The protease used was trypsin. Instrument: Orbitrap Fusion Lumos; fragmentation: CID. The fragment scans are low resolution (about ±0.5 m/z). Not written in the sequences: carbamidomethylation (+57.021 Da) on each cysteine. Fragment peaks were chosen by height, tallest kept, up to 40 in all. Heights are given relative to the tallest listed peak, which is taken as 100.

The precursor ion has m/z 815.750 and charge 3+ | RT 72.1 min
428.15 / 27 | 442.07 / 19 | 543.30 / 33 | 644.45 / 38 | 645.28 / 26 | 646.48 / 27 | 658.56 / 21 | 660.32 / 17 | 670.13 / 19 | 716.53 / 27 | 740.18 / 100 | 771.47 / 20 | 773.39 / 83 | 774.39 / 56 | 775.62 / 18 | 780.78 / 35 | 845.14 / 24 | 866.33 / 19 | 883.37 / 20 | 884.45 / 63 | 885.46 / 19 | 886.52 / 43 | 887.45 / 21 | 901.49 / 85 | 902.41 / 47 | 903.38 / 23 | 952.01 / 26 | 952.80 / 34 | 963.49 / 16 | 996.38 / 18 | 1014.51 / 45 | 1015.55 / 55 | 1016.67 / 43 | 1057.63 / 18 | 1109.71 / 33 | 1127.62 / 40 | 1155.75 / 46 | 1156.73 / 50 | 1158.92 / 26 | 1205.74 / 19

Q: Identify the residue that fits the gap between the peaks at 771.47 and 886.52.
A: Observed difference: 115.05. Matching residue: aspartate (D). Residue mass: 115.03.

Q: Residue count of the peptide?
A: It has 21 residues.

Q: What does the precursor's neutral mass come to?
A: Multiplying (m/z − 1.00728) by 3 gives a neutral mass of 2444.228 Da.

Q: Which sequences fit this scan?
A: IDWKDLDLGVYLLQETDSHGK
ID confidence: near certain, 99%

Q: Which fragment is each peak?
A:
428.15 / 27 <y4> | 442.07 / 19 <none> | 543.30 / 33 <y5 or b4> | 644.45 / 38 <y6> | 645.28 / 26 <none> | 646.48 / 27 <none> | 658.56 / 21 <none> | 660.32 / 17 <b11²⁺> | 670.13 / 19 <none> | 716.53 / 27 <b12²⁺> | 740.18 / 100 <none> | 771.47 / 20 <b6> | 773.39 / 83 <y7> | 774.39 / 56 <none> | 775.62 / 18 <none> | 780.78 / 35 <y14²⁺> | 845.14 / 24 <none> | 866.33 / 19 <none> | 883.37 / 20 <y8-H2O> | 884.45 / 63 <y8-NH3> | 885.46 / 19 <y8-NH3 iso1> | 886.52 / 43 <b7> | 887.45 / 21 <b7 iso1> | 901.49 / 85 <y8> | 902.41 / 47 <y8 iso1> | 903.38 / 23 <none> | 952.01 / 26 <y17²⁺ or b16²⁺> | 952.80 / 34 <none> | 963.49 / 16 <none> | 996.38 / 18 <none> | 1014.51 / 45 <y9> | 1015.55 / 55 <none> | 1016.67 / 43 <none> | 1057.63 / 18 <none> | 1109.71 / 33 <none> | 1127.62 / 40 <y10> | 1155.75 / 46 <b10> | 1156.73 / 50 <none> | 1158.92 / 26 <none> | 1205.74 / 19 <none>

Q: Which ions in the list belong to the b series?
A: b6, b7, b10, b11 and b12.